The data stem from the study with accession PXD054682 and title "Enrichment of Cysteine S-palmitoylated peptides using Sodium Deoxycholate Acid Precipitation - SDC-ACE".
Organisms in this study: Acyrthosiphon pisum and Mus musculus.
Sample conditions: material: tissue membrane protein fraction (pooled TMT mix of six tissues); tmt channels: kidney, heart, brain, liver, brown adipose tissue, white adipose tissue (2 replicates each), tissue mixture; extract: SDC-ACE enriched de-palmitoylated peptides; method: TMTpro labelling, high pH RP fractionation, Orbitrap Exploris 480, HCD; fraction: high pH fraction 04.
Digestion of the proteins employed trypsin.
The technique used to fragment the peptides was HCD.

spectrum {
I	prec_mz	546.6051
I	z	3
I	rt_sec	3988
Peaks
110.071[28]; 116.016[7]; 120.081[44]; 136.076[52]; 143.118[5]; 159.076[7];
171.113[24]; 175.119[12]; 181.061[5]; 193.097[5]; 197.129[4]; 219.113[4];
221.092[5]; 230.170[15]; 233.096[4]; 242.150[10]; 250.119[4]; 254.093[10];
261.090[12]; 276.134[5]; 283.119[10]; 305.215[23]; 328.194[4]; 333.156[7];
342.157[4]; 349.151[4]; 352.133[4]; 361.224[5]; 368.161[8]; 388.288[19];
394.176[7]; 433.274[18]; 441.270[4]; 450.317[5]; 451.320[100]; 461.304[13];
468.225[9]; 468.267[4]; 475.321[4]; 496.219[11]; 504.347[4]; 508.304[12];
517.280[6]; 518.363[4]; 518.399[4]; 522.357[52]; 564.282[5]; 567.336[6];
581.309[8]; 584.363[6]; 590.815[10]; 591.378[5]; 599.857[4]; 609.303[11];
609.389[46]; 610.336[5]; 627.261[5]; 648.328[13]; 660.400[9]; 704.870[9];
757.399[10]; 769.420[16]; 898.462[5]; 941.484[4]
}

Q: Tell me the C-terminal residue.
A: That is lysine (K).

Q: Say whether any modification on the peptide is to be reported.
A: Yes (carbamidomethylation on C9 and a TMTpro tag on K12).

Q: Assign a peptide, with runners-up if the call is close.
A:
#1 IGAFGYMEC(+57.02)SAK(+304.21): secure

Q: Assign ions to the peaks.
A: 451.320 = y_1, 522.357 = y_2, 609.389 = y_3, 769.420 = y_4, 898.462 = y_5, 171.113 = b_2, 242.150 = b_3, 609.303 = b_6, 504.347 = y_2-H2O, 591.378 = y_3-H2O, 143.118 = a_2, 581.309 = a_6, 159.076 = internal SA, 193.097 = internal GY-CO, 219.113 = internal AF, 221.092 = internal GY, 233.096 = internal ME-CO, 261.090 = internal ME, 276.134 = internal GAF, 333.156 = internal GAFG, 352.133 = internal GYM, 368.161 = internal FGY, 120.081 = F immonium, 136.076 = Y immonium, 305.215 = cleaved tag